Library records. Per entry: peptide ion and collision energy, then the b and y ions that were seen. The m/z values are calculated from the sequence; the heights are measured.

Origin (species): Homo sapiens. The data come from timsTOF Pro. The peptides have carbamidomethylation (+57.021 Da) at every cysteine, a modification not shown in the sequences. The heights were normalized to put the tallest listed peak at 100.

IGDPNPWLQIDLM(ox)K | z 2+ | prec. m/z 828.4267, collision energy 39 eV
763.40|100 (y_6+)
522.26|92 (y_4+)
497.24|88 (b_5+)
1159.62|83 (y_9+)
286.14|72 (b_3+)
893.45|65 (b_8+)
383.19|57 (b_4+)
635.34|51 (y_5+)
594.29|48 (b_6+)
1062.57|39 (y_8+)
1273.66|33 (y_10+)
1370.71|28 (y_11+)
1021.51|26 (b_9+)
1134.59|26 (b_10+)
407.23|24 (y_3+)

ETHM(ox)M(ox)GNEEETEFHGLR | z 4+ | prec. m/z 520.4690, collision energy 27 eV
482.28|100 (y_4+)
629.35|87 (y_5+)
345.22|71 (y_3+)
758.39|57 (y_6+)
315.18|48 (y_5++)
241.65|43 (y_4++)
859.44|40 (y_7+)
719.25|37 (b_6+)
494.75|33 (y_8++)
481.67|30 (b_8++)
559.27|28 (y_9++)
231.10|26 (b_2+)
368.16|24 (b_3+)
988.48|23 (y_8+)
623.79|22 (y_10++)
417.15|21 (b_7++)
1091.38|21 (b_9+)
288.20|17 (y_2+)
430.22|16 (y_7++)
662.23|15 (b_5+)
680.81|15 (y_11++)
379.70|13 (y_6++)
515.19|13 (b_4+)
833.29|10 (b_7+)
962.33|10 (b_8+)

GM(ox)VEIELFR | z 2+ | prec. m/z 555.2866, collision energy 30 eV
905.51|100 (y_7+)
677.40|86 (y_5+)
806.44|70 (y_6+)
304.13|68 (b_3+)
433.18|58 (b_4+)
564.31|49 (y_4+)
205.06|39 (b_2+)
435.27|33 (y_3+)
322.19|31 (y_2+)
935.45|20 (b_8+)

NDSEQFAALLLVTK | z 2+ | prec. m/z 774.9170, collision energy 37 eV
446.15|100 (b_4+)
574.21|74 (b_5+)
248.16|70 (y_2+)
721.28|65 (b_6+)
317.11|61 (b_3+)
230.08|60 (b_2+)
975.62|55 (y_9+)
757.52|52 (y_7+)
792.32|47 (b_7+)
863.35|45 (b_8+)
686.48|44 (y_6+)
460.31|40 (y_4+)
573.40|26 (y_5+)
828.56|24 (y_8+)
1089.52|20 (b_10+)
1319.76|11 (y_12+)
1103.68|10 (y_10+)

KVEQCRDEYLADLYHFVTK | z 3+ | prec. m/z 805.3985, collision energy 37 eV
347.23|100 (y_3+)
661.31|94 (b_10++)
754.35|83 (b_12++)
696.83|75 (b_11++)
511.77|60 (y_8++)
248.16|59 (y_2+)
604.77|55 (b_9++)
807.40|53 (y_13++)
228.17|53 (b_2+)
965.46|52 (y_15++)
458.72|47 (b_7++)
631.36|46 (y_5+)
523.24|44 (b_8++)
547.29|42 (y_9++)
494.30|42 (y_4+)
960.95|41 (b_15++)
1093.57|39 (y_9+)
810.89|38 (b_13++)
1022.53|38 (y_8+)
685.36|36 (y_11++)
794.42|36 (y_6+)
892.42|35 (b_14++)
401.21|35 (b_6++)
603.83|35 (y_10++)
1045.47|32 (b_8+)
1143.55|31 (y_18++)
801.40|30 (b_6+)
1084.02|30 (b_17++)
645.30|26 (b_5+)
916.43|26 (b_7+)
454.26|26 (y_7++)
1094.01|24 (y_17++)
1208.54|24 (b_9+)
485.27|22 (b_4+)
1034.48|20 (b_16++)
357.21|20 (b_3+)
1369.72|19 (y_11+)
1029.49|18 (y_16++)
1206.65|14 (y_10+)
1507.68|13 (b_12+)
1134.54|11 (b_18++)
907.50|7 (y_7+)
1321.62|6 (b_10+)

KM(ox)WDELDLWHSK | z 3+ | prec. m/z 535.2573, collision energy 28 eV
577.24|100 (b_4+)
670.37|58 (y_5+)
738.33|58 (y_11++)
706.29|53 (b_5+)
557.28|46 (y_4+)
371.20|40 (y_3+)
819.37|38 (b_6+)
934.40|35 (b_7+)
785.39|12 (y_6+)

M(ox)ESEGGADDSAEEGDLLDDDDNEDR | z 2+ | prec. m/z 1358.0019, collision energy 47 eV
678.24|100 (b_7+)
793.27|67 (b_8+)
550.18|62 (b_5+)
993.34|52 (y_8+)
1324.45|51 (b_13+)
878.31|38 (y_7+)
1391.56|38 (y_12+)
493.16|13 (b_4+)
908.29|13 (b_9+)
1520.60|13 (y_13+)
1649.64|13 (y_14+)

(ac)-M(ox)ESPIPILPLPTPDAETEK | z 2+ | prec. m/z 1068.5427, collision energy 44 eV
616.26|100 (b_5+)
406.13|59 (b_3+)
939.49|59 (b_8+)
826.40|46 (b_7+)
319.10|34 (b_2+)
1149.62|27 (b_10+)
1197.60|25 (y_11+)
1310.68|25 (y_12+)
503.18|23 (b_4+)
987.46|23 (y_9+)
577.28|20 (y_5+)
789.36|13 (y_7+)
1036.54|12 (b_9+)
890.41|10 (y_8+)
1520.82|10 (y_14+)

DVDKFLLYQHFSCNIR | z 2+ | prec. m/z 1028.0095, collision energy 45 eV
718.38|100 (b_6+)
831.46|87 (b_7+)
458.22|79 (b_4+)
605.29|73 (b_5+)
796.38|61 (y_6+)
933.44|61 (y_7+)
994.52|55 (b_8+)
1061.49|52 (y_8+)
649.31|47 (y_5+)